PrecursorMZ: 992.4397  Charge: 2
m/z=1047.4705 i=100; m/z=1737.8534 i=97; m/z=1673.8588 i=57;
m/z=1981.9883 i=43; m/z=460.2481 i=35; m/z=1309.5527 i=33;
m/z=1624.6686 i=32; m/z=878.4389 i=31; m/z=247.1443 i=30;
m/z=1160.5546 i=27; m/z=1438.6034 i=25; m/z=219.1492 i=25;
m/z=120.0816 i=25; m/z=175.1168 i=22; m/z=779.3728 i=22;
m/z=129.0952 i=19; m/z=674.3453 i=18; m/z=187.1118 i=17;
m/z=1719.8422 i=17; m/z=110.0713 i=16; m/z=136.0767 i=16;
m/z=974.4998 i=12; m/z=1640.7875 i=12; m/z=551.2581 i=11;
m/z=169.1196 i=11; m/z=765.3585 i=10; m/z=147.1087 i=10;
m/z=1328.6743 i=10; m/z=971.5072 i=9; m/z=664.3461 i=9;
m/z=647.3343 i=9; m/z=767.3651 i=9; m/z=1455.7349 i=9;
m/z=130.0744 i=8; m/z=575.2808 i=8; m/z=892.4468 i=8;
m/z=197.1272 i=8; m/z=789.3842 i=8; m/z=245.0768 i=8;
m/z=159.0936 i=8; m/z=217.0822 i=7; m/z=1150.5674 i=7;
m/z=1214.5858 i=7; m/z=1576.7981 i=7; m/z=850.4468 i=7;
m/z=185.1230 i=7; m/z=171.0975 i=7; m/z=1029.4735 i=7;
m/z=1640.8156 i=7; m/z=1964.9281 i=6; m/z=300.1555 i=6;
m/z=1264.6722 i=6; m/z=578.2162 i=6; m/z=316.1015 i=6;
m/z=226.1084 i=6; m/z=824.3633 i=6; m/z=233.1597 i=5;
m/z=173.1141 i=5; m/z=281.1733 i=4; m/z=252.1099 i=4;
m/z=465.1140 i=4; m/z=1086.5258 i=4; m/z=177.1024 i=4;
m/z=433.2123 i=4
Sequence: VFIGEEC(+45.99)IGGGSDVDGLDR
How sure: 99%
Lower-ranked matches: n/a
Chemical formula: C82H130N22O31S2
Mass error: -3.3 ppm
Cleavages seen: 11 of 18
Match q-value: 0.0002
Stretches of unproven order: V1-F2, G4-E5, G9-S12, G16-D18
Matched peaks: 120.0816 F immonium | 175.1168 y1 | 219.1492 a2 | 247.1443 b2 | 300.1555 internal IGE | 460.2481 y4 | 465.1140 internal GEEC(+45.99) | 575.2808 y5 | 674.3453 y6 | 789.3842 y7 | 1029.4735 y11-H2O | 1047.4705 y11 | 1160.5546 y12 | 1309.5527 y13 | 1438.6034 y14 | 1624.6686 y16

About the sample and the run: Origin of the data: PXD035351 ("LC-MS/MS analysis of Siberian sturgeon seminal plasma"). The material is from Acipenser baerii. Sample details: material: seminal plasma; treatment: LH-RH injection. Protease for the digest: trypsin. The measurements were made on Orbitrap Exploris 480.